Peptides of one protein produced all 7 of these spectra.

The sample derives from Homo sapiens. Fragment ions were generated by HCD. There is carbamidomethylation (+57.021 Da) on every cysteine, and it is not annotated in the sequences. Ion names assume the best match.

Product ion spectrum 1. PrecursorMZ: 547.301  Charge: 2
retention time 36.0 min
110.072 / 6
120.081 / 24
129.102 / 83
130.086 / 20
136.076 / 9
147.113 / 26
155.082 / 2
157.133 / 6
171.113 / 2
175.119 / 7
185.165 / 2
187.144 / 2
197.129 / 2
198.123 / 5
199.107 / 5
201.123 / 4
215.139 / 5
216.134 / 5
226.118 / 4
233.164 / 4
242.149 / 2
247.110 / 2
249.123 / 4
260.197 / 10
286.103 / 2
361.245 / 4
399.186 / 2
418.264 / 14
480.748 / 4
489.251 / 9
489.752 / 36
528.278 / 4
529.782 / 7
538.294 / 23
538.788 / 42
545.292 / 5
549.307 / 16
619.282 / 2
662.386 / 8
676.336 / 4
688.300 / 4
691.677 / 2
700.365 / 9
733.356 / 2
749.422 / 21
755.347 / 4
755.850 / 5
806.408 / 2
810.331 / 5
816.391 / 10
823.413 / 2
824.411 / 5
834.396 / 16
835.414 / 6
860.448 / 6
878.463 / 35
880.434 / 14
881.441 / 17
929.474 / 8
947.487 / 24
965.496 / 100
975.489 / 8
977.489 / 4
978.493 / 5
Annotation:
  147.113 y1
  260.197 y2
  361.245 y3
  418.264 y4
  549.307 y5
  662.386 y6
  749.422 y7
  878.463 y8
  965.496 y9
  216.134 b2
  545.292 b5
  676.336 b6
  733.356 b7
  834.396 b8
  947.487 b9
  129.102 y1-H2O
  130.086 y1-NH3
  860.448 y8-H2O
  198.123 b2-H2O
  199.107 b2-NH3
  816.391 b8-H2O
  929.474 b9-H2O
  806.408 a8
  538.294 precursor-H2O++
  538.788 precursor-NH3++
  187.144 int TL-CO
  197.129 int TL-H2O
  201.123 int SL
  215.139 int TL
Potential peptides:
#1 KSESLMGTLK (confidence 0.99)

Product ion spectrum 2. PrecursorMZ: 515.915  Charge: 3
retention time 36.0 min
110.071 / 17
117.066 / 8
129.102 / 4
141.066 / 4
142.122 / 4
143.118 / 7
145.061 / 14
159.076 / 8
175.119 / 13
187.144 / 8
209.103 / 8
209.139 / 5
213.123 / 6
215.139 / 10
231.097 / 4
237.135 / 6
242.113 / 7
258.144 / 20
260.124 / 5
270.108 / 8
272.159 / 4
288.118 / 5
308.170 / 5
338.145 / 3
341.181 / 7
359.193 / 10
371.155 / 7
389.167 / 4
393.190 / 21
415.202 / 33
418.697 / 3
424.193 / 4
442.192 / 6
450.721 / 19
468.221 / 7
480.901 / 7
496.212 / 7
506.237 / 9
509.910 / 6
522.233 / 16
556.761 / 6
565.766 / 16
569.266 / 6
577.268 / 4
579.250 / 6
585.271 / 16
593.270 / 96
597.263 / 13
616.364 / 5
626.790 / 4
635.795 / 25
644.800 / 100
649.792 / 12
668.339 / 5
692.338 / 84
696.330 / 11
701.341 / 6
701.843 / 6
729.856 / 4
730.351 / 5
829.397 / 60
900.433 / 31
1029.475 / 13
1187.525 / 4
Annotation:
  175.119 y1
  393.190 y3
  522.233 y4
  593.270 y5
  692.338 y6
  829.397 y7
  415.202 y7++
  900.433 y8
  450.721 y8++
  1029.475 y9
  565.766 y10++
  644.800 y12++
  701.341 y13++
  729.856 y14++
  145.061 b2
  258.144 b3
  359.193 b4
  506.237 y9-H2O++
  556.761 y10-H2O++
  585.271 y11-H2O++
  635.795 y12-H2O++
  341.181 b4-H2O
  418.697 b9-H2O++
  117.066 a2
  509.910 precursor-H2O+++
  141.066 int TG-H2O
  159.076 int TG
  187.144 int LT-CO
  209.103 int AH
  209.139 int HV-CO
  215.139 int LT
  231.097 int TE
  237.135 int HV
  242.113 int TGT-H2O
  260.124 int TGT
  270.108 int GTE-H2O
  272.159 int GLT
  288.118 int GTE
  308.170 int AHV
  338.145 int EAH
  389.167 int TGTE
  110.071 H immonium
  701.843 y13++ M+1
Potential peptides:
#1 SGLTGTEAHVAESMR (confidence 0.99)

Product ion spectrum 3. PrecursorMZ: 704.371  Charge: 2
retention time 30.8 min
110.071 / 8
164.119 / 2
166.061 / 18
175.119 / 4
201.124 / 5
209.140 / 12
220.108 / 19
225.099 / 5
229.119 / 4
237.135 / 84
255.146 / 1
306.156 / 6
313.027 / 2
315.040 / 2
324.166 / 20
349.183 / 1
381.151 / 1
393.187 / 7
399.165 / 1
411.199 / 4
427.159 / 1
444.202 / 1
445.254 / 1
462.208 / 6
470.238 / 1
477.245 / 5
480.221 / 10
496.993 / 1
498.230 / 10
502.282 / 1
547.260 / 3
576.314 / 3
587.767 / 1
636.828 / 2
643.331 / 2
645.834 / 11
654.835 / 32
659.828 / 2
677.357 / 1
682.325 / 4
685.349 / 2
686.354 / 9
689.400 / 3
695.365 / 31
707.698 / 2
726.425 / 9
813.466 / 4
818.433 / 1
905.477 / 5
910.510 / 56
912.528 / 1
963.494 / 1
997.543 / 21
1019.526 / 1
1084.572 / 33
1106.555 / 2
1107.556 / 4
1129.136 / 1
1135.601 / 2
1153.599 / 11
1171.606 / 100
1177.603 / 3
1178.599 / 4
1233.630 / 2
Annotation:
  175.119 y1
  445.254 y4
  726.425 y7
  813.466 y8
  910.510 y9
  997.543 y10
  1084.572 y11
  1171.606 y12
  654.835 y13++
  237.135 b2
  324.166 b3
  411.199 b4
  498.230 b5
  963.494 b10
  1233.630 b13
  1153.599 y12-H2O
  645.834 y13-H2O++
  306.156 b3-H2O
  393.187 b4-H2O
  480.221 b5-H2O
  209.140 a2
  470.238 a5
  695.365 precursor-H2O++
  225.099 int HS
  399.165 int HSSS
  110.071 H immonium
Potential peptides:
#1 VHSSSPSPALNGVR (confidence 0.99)

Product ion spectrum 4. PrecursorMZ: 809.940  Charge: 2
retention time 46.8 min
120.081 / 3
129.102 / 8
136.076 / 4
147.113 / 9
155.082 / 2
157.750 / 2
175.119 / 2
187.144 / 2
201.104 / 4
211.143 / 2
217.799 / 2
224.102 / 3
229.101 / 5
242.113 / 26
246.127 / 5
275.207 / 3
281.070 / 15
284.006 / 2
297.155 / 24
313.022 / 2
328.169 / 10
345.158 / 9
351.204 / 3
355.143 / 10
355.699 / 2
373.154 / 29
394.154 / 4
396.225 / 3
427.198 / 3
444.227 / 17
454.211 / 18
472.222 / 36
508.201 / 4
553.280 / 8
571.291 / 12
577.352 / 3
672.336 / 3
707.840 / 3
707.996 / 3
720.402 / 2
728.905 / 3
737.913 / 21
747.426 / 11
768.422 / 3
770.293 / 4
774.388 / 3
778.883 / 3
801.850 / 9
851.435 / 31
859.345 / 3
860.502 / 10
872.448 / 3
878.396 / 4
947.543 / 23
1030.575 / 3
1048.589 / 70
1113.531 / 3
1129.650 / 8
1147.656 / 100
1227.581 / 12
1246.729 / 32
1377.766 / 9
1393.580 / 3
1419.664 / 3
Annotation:
  147.113 y1
  275.207 y2
  747.426 y6
  860.502 y7
  947.543 y8
  1048.589 y9
  1147.656 y10
  1246.729 y11
  1377.766 y12
  737.913 y13++
  242.113 b3
  373.154 b4
  472.222 b5
  571.291 b6
  672.336 b7
  872.448 b9
  129.102 y1-H2O
  1030.575 y9-H2O
  1129.650 y10-H2O
  728.905 y13-H2O++
  224.102 b3-H2O
  355.143 b4-H2O
  454.211 b5-H2O
  553.280 b6-H2O
  345.158 a4
  444.227 a5
  155.082 int GP
  201.104 int PM-CO
  229.101 int PM
  328.169 int PMV
Potential peptides:
#1 SGPMVVTSLTEELKK (confidence 0.99)

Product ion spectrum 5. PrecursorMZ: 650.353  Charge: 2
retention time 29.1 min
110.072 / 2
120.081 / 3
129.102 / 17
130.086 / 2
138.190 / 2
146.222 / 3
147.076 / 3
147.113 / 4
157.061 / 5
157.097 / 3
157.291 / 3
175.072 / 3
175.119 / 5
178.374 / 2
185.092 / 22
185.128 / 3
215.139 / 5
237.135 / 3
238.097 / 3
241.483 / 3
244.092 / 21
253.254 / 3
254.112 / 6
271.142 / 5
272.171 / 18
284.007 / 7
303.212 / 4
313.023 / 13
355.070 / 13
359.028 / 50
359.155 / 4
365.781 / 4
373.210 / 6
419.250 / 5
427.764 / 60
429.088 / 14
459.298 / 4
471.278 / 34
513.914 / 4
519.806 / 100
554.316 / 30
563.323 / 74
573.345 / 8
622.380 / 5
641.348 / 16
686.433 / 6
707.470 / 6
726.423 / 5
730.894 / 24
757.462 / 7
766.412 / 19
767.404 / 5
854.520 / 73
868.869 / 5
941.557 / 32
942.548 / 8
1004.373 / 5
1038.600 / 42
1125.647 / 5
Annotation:
  147.113 y1
  303.212 y2
  459.298 y4
  573.345 y5
  686.433 y6
  757.462 y7
  854.520 y8
  427.764 y8++
  941.557 y9
  471.278 y9++
  1038.600 y10
  519.806 y10++
  1125.647 y11
  563.323 y11++
  175.072 b2
  359.155 b4
  129.102 y1-H2O
  130.086 y1-NH3
  419.250 y8-NH3++
  554.316 y11-H2O++
  157.061 b2-H2O
  244.092 b3-H2O
  147.076 a2
  641.348 precursor-H2O++
  157.097 int GV
  185.092 int SP
  185.128 int AL
  271.142 int NGV
Potential peptides:
#1 SSSPSPALNGVRK (confidence 0.99)

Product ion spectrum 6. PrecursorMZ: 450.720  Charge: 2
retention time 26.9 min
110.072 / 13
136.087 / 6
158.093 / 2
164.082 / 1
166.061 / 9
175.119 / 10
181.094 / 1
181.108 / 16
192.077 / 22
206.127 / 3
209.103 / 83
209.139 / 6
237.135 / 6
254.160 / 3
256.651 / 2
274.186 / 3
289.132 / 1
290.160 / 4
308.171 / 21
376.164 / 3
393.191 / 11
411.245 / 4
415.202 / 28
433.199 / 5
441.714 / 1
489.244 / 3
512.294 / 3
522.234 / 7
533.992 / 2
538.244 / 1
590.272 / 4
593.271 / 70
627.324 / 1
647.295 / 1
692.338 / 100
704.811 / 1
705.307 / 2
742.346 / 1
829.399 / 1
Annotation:
  175.119 y1
  393.191 y3
  522.234 y4
  593.271 y5
  692.338 y6
  829.399 y7
  415.202 y7++
  209.103 b2
  308.171 b3
  158.093 y1-NH3
  289.132 y2-NH3
  376.164 y3-NH3
  290.160 b3-H2O
  181.108 a2
  441.714 precursor-H2O++
  209.139 int HV-CO
  237.135 int HV
  110.072 H immonium
Potential peptides:
#1 AHVAESMR (confidence 0.99)

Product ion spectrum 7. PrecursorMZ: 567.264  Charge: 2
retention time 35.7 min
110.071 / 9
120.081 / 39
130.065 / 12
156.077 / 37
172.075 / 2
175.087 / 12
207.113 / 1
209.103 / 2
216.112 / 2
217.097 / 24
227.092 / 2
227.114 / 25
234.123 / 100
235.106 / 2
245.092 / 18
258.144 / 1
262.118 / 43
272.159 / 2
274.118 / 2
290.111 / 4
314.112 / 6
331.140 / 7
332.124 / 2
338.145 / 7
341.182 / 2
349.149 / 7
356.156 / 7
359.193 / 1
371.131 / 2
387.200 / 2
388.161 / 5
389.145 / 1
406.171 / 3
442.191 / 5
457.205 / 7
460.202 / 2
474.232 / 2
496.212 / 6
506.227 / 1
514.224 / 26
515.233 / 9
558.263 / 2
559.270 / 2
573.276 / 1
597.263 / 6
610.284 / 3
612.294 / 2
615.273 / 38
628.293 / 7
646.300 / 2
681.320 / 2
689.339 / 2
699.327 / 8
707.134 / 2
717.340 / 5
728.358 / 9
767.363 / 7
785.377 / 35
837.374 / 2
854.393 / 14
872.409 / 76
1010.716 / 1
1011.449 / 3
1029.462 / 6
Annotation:
  156.077 y1
  227.114 y2
  356.156 y3
  457.205 y4
  514.224 y5
  615.273 y6
  728.358 y7
  785.377 y8
  872.409 y9
  262.118 b2
  349.149 b3
  406.171 b4
  209.103 y2-H2O
  338.145 y3-H2O
  496.212 y5-H2O
  597.263 y6-H2O
  767.363 y8-H2O
  854.393 y9-H2O
  245.092 b2-NH3
  331.140 b3-H2O
  332.124 b3-NH3
  388.161 b4-H2O
  389.145 b4-NH3
  234.123 a2
  558.263 precursor-H2O++
  207.113 int FS-CO
  217.097 int FS-H2O
  235.106 int FS
  258.144 int SGL
  272.159 int GLT
  359.193 int SGLT
  110.071 H immonium
  120.081 F immonium
Potential peptides:
#1 NFSGLTGTEAH (confidence 0.99)

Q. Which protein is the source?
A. Suppressor of cytokine signaling 6 (SOCS6, O14544).

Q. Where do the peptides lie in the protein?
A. KSESLMGTLK (69-78), VHSSSPSPALNGVR (159-172), SSSPSPALNGVRK (161-173), NFSGLTGTEAH (325-335), SGLTGTEAHVAESMR (327-341), AHVAESMR (334-341), SGPMVVTSLTEELKK (364-378).

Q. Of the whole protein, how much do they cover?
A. covered=57; length=535 residues; coverage=11%